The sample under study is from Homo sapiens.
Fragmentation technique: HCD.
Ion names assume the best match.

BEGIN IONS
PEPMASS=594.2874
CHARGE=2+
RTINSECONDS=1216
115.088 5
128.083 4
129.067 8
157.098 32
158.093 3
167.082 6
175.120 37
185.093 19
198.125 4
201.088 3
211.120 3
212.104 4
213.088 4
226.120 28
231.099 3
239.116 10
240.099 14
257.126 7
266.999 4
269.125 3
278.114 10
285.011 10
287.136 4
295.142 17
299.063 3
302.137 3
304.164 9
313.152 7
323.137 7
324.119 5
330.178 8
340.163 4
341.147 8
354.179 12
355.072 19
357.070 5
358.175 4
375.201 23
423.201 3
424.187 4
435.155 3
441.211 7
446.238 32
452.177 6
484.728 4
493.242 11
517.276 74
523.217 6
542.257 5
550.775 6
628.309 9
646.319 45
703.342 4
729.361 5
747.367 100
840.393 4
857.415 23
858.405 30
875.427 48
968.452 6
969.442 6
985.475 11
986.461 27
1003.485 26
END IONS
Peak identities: 157.098 -> a2, 158.093 -> y1-NH3, 167.082 -> b2-H2O, 175.120 -> y1, 185.093 -> b2, 198.125 -> int(PQ-CO), 201.088 -> int(EA), 213.088 -> int(TE-H2O), 226.120 -> int(PQ), 231.099 -> int(TE), 257.126 -> int(QQ), 287.136 -> y2-NH3, 295.142 -> b3-H2O, 302.137 -> int(TEA), 304.164 -> y2, 313.152 -> b3, 354.179 -> int(PQQ), 358.175 -> y3-NH3, 375.201 -> y3, 423.201 -> b4-H2O, 424.187 -> b4-NH3, 441.211 -> b4, 446.238 -> y4, 493.242 -> y9-H2O++, 517.276 -> y5, 542.257 -> b5, 550.775 -> y10++, 628.309 -> y6-H2O, 646.319 -> y6, 729.361 -> y7-H2O, 747.367 -> y7, 857.415 -> y8-H2O, 858.405 -> y8-NH3, 875.427 -> y8, 985.475 -> y9-H2O, 986.461 -> y9-NH3, 1003.485 -> y9
Likeliest peptide: SPQQTEAAAER
ID confidence: 0.99
Theoretical neutral mass: 1186.5578 Da
Matched intensity: 80%
Bonds covered: 10 of 10
From protein: Ceramide kinase-like protein (CERKL, Q49MI3)
Residues: 35-45
Organism: Homo sapiens
Neutral mass: 1186.560 Da
Residues the ladder does not order: none